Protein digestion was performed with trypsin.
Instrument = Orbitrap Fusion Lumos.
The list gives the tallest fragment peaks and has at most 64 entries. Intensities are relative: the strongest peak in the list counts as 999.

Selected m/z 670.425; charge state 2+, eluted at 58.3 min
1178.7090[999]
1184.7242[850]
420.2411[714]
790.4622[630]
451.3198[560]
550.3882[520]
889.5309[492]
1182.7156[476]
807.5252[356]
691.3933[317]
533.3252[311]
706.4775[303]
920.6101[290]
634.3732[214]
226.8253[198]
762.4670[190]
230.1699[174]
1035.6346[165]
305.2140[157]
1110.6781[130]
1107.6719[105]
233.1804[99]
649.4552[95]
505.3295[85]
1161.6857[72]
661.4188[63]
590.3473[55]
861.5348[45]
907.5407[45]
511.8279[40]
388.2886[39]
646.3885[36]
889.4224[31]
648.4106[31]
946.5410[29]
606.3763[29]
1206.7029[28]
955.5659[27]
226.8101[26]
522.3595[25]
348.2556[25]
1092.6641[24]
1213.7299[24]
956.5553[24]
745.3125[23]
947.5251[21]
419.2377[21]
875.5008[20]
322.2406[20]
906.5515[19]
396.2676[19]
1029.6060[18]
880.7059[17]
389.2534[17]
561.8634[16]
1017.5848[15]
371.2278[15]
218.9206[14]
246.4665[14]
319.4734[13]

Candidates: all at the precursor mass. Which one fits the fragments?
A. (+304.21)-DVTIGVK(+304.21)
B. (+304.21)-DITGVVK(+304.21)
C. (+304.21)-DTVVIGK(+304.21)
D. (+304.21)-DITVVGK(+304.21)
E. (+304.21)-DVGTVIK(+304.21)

(+304.21)-DITGVVK(+304.21), candidate B. The counts of b and y ions that match are 6 for A, 12 for B, 4 for C, 8 for D and 4 for E.

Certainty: near certain, 99%
Fragment annotation:
| m/z | ion |
|---|---|
| 305.2140 | tag ion |
| 371.2278 | ITGV internal |
| 420.2411 | b1+ |
| 451.3198 | y1+ |
| 505.3295 | a2+ |
| 533.3252 | b2+ |
| 550.3882 | y2+ |
| 606.3763 | a3+ |
| 634.3732 | b3+ |
| 649.4552 | y3+ |
| 661.4188 | p-H2O++ |
| 691.3933 | b4+ |
| 706.4775 | y4+ |
| 762.4670 | a5+ |
| 790.4622 | b5+ |
| 807.5252 | y5+ |
| 861.5348 | a6+ |
| 889.5309 | b6+ |
| 920.6101 | y6+ |